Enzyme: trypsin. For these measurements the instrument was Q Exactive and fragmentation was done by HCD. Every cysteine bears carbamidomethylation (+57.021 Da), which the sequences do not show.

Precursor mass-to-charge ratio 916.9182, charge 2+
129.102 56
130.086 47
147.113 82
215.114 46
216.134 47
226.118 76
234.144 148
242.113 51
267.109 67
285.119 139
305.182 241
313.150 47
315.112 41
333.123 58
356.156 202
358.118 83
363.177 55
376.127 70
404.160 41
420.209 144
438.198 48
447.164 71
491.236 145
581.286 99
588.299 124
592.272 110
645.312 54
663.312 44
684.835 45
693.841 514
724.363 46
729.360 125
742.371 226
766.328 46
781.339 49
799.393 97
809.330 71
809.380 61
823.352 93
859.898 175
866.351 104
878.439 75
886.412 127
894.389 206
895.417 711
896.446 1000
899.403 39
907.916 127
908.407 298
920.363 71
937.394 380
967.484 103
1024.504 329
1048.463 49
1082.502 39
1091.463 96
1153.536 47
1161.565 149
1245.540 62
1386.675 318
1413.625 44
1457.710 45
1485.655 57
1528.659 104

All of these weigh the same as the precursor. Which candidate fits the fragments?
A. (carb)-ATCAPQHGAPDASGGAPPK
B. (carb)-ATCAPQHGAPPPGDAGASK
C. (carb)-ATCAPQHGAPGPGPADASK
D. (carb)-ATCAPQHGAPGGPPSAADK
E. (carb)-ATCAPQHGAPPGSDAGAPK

Answer: C, (carb)-ATCAPQHGAPGPGPADASK.

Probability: 85%
Identified fragments: 129.10 = y1-H2O, 130.09 = y1-NH3, 147.11 = y1, 216.13 = y2-H2O, 226.12 = int(PQ), 234.14 = y2, 305.18 = y3, 315.11 = int(TCA-H2O), 333.12 = int(TCA), 358.12 = b3-H2O, 363.18 = int(PQH), 376.13 = b3, 420.21 = y4, 438.20 = int(PGPAD), 447.16 = b4, 491.24 = int(PQHGA), 581.29 = y13++, 588.30 = y6, 684.84 = y15-H2O++, 693.84 = y15++, 724.36 = y8-H2O, 729.36 = y16++, 742.37 = y8, 781.34 = a7, 799.39 = y9, 809.33 = b7, 809.38 = y17++, 859.90 = y18++, 866.35 = b8, 878.44 = y10-H2O, 896.45 = y10, 907.92 = precursor-H2O++, 908.41 = precursor-NH3++, 920.36 = b9-NH3, 937.39 = b9, 967.48 = y11, 1024.50 = y12, 1091.46 = b11, 1161.57 = y13, 1245.54 = b13, 1386.68 = y15, 1413.63 = b15, 1457.71 = y16, 1528.66 = b16